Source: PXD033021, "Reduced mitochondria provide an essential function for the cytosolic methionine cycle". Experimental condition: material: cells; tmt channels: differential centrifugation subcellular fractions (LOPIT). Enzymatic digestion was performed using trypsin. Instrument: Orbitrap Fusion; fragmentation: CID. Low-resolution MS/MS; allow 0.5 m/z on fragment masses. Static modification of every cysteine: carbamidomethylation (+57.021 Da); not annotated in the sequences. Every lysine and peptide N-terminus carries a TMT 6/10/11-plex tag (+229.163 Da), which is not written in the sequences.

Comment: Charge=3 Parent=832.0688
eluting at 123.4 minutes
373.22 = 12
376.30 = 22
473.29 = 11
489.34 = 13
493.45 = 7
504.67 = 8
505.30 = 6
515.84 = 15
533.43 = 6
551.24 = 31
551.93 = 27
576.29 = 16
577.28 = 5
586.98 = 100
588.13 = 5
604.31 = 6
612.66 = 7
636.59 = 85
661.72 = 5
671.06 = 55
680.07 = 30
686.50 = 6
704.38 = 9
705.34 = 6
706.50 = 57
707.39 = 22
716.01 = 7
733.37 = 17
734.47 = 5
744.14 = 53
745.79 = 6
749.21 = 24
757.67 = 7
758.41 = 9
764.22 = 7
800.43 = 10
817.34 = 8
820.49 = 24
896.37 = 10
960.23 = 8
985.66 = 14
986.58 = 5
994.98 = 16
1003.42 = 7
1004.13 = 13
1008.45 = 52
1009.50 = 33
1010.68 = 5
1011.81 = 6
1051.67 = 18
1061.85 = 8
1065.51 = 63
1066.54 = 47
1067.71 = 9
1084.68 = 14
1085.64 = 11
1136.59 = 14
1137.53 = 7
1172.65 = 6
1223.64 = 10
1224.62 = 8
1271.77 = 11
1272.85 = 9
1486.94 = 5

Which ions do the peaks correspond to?
373.22,y3 +PTR
604.31,y5 +CA
764.22,y6 +C
1008.45,y8 +PF
504.67,y8(2+)
1065.51,y9 +G
533.43,y9(2+)
1136.59,y10 +A
1223.64,y11 +S
661.72,y12(2+) +V
1003.42,y19(2+)
489.34,b2 +VC
515.84,b7(2+)
1172.65,b9 +AA
586.98,b9(2+)
1271.77,b10 +V
636.59,b10(2+)
680.07,b11(2+) +S
1486.94,b13 +AG
744.14,b13(2+)
1061.85,b18(2+)
671.06,b11-H2O(2+)
706.50,b12-H2O(2+)
1009.50,y8 iso1
1066.54,y9 iso1
1137.53,y10 iso1
1224.62,y11 iso1
1272.85,b10 iso1

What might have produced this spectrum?
VCPFPAEAAVSAGPFCCAPTR [99%]

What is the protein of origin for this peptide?
DUF1349 domain-containing protein (PAPYR_1843, A0ABQ8URG3), residues 165 to 185.